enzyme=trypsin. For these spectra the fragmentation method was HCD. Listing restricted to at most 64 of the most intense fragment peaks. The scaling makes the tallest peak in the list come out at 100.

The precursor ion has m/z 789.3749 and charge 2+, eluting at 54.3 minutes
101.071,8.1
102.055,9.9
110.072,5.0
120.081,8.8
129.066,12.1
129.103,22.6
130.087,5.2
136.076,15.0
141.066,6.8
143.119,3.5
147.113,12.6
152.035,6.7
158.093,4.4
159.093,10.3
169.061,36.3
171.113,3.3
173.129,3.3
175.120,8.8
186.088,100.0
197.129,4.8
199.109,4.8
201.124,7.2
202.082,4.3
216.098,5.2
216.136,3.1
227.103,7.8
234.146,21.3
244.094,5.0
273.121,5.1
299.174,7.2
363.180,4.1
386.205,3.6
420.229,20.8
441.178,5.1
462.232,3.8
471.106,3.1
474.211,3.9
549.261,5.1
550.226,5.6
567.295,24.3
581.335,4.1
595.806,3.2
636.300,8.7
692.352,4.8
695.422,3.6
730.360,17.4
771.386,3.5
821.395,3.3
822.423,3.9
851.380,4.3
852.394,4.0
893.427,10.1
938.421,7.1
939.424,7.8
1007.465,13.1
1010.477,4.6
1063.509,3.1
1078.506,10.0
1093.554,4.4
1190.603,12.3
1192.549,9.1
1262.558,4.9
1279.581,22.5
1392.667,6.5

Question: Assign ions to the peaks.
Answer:
- y1 +K, 147.113
- y2 +S, 234.146
- y3 +W, 420.229
- y4 +F, 567.295
- y5 +Y, 730.360
- y6 +Y, 893.427
- y7 +N, 1007.465
- y8 +A, 1078.506
- y9 +N, 1192.549
- y10 +S, 1279.581
- y11 +I, 1392.667
- b2 +GQ, 186.088
- b3 +I, 299.174
- b4 +S, 386.205
- y1-H2O, 129.103
- y1-NH3, 130.087
- y2-H2O, 216.136
- y10-NH3, 1262.558
- b2-NH3, 169.061
- a2, 158.093
- internal IS-CO, 173.129
- internal IS, 201.124
- internal SN, 202.082
- internal SNA, 273.121
- internal NYY, 441.178
- imm. Q, 101.071
- imm. F, 120.081
- imm. Y, 136.076
- imm. W, 159.093

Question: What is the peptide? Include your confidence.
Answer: GQISNANYYFWSK
Match confidence: 99%

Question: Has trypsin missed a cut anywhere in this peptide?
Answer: No.

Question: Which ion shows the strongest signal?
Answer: Peak at m/z 186.088, assigned b2: the first 2 residues (GQ), charge 1+.